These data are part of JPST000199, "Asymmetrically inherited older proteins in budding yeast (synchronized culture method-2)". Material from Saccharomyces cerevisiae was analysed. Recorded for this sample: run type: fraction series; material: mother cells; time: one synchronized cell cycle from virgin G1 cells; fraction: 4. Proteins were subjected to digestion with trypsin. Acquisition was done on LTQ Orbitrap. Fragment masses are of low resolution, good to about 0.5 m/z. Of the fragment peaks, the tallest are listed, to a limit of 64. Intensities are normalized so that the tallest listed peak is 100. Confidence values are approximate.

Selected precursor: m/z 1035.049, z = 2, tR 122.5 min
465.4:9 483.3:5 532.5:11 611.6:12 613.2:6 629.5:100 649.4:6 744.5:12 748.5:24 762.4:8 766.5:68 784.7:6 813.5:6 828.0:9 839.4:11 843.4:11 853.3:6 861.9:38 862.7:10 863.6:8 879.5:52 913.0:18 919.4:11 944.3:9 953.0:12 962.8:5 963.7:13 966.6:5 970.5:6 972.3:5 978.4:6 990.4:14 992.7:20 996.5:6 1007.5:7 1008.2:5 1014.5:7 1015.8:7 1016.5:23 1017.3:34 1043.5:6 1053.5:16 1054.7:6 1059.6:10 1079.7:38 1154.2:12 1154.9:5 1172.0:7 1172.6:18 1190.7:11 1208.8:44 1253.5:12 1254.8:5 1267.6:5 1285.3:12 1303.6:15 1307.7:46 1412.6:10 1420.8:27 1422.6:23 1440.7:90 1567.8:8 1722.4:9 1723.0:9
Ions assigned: 532.5 is y5, 629.5 is y6 +P, 766.5 is y7 +H, 879.5 is y8 +L, 992.7 is y9 +L, 1079.7 is y10 +S, 1208.8 is y11 +E, 1307.7 is y12 +V, 1420.8 is y13 +I, 1567.8 is y14 +F, 784.7 is y14^2+, 828.0 is y15^2+ +S, 970.5 is y18^2+ +DVA, 649.4 is b6, 762.4 is b7 +I, 990.4 is b9 +VE, 1303.6 is b12 +SLL, 1440.7 is b13 +H, 1723.0 is b16 +PNA, 861.9 is b16^2+, 748.5 is y7-18, 744.5 is b7-18, 843.4 is b8-18, 972.3 is b9-18, 1059.6 is b10-18, 1172.6 is b11-18, 1190.7 is b11 or y11-18
Potential peptides:
1. EDVASFIVESLLHPNATVK	99%
Chemical formula: C93H149N23O30 | Theoretical neutral mass: 2068.0841 Da | Cleavages seen: 13 of 18 | Protein match: UPF0659 protein YMR090W (YMR090W, Q04304) | Location: 190-208